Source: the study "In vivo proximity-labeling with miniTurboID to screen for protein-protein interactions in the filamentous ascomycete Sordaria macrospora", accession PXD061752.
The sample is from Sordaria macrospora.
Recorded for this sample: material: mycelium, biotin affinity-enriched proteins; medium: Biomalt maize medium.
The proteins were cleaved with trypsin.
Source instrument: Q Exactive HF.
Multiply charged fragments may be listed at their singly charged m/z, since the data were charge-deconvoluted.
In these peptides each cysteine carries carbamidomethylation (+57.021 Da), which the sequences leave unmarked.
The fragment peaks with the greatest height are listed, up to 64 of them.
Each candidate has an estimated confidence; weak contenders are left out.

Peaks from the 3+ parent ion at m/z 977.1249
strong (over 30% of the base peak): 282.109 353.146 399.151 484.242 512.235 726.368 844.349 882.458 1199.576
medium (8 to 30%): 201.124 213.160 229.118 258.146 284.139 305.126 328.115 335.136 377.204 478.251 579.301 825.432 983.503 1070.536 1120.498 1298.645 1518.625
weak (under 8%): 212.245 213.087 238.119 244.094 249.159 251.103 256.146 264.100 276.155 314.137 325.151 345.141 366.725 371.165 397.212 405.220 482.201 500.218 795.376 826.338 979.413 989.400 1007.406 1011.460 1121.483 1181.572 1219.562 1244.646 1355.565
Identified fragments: y2 = 276.155, y3 = 377.204, y4 = 478.251, y5 = 579.301, y6 = 726.368, y7 = 825.432, y8 = 882.458, y9 = 983.503, y10 = 1070.536, y11 = 1199.576, y12 = 1298.645, b2 = 213.087, b3 = 328.115, b4 = 399.151, b5 = 512.235, b7 = 795.376, b13 = 1355.565, b14 = 1518.625, y2-H2O = 258.146, y11-H2O = 1181.572, a5 = 484.242, VE-CO internal = 201.124, IV internal = 213.160, VE internal = 229.118, GAD internal = 244.094, PW-CO internal = 256.146, PW internal = 284.139, TGAD internal = 345.141, PWSE internal = 500.218
Likeliest peptide: DPS[Formyl]AIPWSETGADYIVESTGVFTTTEK
Reliability: speculative
Alternatives: [Formyl]-DPSAIPWSETGADYIVESTGVFTTTEK (speculative); DPSAIPWS[Formyl]ETGADYIVESTGVFTTTEK (speculative); DPSAIPWSET[Formyl]GADYIVESTGVFTTTEK (speculative)
The site of the modification is ambiguous.
Protein match: Glyceraldehyde-3-phosphate dehydrogenase (GPD, Q8WZN0); Protein positions: 80-106; Protein's organism: Sordaria macrospora